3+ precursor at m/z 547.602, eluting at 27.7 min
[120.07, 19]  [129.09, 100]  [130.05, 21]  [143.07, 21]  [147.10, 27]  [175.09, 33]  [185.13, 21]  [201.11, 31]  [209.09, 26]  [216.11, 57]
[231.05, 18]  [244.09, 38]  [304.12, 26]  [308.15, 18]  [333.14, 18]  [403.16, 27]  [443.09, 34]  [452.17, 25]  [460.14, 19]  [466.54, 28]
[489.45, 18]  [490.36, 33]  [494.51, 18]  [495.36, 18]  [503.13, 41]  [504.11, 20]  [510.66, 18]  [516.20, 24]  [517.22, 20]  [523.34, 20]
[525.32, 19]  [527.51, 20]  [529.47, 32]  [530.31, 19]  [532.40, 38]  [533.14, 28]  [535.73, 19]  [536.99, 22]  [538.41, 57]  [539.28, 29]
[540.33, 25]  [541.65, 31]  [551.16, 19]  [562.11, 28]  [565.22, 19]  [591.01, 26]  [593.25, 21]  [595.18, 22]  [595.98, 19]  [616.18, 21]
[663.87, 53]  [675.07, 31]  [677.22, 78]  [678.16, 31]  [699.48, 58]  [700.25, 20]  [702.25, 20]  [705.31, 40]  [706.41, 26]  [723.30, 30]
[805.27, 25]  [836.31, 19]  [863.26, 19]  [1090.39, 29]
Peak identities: 175.09 -> y1, 216.11 -> a2, 244.09 -> b2, 304.12 -> y2, 403.16 -> y6 2+, 443.09 -> y11 3+, 452.17 -> b4, 490.36 -> y13 3+, 533.14 -> b5-H2O, 541.65 -> prec-H2O 3+, 551.16 -> b5, 562.11 -> y4, 595.18 -> y10 2+, 663.87 -> y11 2+, 677.22 -> y5, 678.16 -> y5 M+1, 699.48 -> y12 2+, 705.31 -> b7-H2O, 723.30 -> b7, 805.27 -> y6, 836.31 -> b8, 1090.39 -> y9
Call: D[Carbamidomethyl]AAHVTALKDEEER [0.45]; alternatively [Carbamidomethyl]-DAAHVTALKDEEER [0.25]
The doubt is over which residue is modified.

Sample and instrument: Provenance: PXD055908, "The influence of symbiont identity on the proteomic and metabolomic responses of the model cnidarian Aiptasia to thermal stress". The sample was prepared from Exaiptasia diaphana. Conditions of this sample: material: host tissue fraction (symbionts removed). Proteins were subjected to digestion with trypsin. Peptides were fragmented with HCD and the spectra were recorded on Orbitrap Fusion Lumos. Fragments were measured at unit resolution, so match them within 0.5 m/z.